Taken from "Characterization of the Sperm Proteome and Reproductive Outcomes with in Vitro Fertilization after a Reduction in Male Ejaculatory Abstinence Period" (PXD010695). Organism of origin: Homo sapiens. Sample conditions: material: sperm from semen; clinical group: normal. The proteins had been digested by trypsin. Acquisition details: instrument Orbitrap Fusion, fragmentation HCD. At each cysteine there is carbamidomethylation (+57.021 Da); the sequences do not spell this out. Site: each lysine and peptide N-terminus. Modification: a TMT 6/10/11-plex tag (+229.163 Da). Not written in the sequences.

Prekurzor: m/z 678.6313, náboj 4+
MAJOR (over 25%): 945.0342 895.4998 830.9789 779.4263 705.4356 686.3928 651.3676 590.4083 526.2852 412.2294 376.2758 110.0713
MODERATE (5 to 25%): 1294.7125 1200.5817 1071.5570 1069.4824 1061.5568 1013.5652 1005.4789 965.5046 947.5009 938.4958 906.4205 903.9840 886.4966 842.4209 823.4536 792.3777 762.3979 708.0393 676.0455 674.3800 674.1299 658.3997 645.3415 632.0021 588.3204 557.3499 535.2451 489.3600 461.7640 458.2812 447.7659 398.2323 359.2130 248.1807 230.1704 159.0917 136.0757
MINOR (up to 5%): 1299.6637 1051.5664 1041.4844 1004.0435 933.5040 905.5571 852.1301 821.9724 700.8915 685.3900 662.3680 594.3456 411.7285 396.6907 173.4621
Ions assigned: 376.2758 [y1]; 489.3600 [y2]; 590.4083 [y3]; 705.4356 [y4]; 905.5571 [y6]; 1294.7125 [y9]; 830.9789 [y12++]; 895.4998 [y13++]; 945.0342 [y14++]; 1013.5652 [y15++]; 676.0455 [y15+++]; 359.2130 [b1]; 458.2812 [b2]; 557.3499 [b3]; 686.3928 [b4]; 823.4536 [b5]; 412.2294 [b5++]; 461.7640 [b6++]; 1051.5664 [b7]; 526.2852 [b7++]; 903.9840 [b13++]; 947.5009 [b14++]; 632.0021 [b14+++]; 1004.0435 [b15++]; 1061.5568 [b16++]; 708.0393 [b16+++]; 821.9724 [y12-H2O++]; 886.4966 [y13-H2O++]; 700.8915 [b10-NH3++]; 938.4958 [b14-H2O++]; 658.3997 [a4]; 674.1299 [parent-H2O++++]; 674.3800 [parent-NH3++++]; 110.0713 [H immonium]; 136.0757 [Y immonium]; 230.1704 [whole tag]
Call: EVVEHVEPLRPYESLDTLK
Confidence in the match: confident
Formula: C117[13C]8H201N27[15N]2O37
Mass error: +0.5 ppm
Matched intensity: 77%
Backbone bonds with an ion: 14 of 18
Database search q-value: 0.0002
Protein match: EF-hand domain-containing family member C2 (EFHC2, Q5JST6)
Location: 202-220
Observed mass: 2710.496 Da
Order not fixed by the main ion series: P8-R10, P11-E13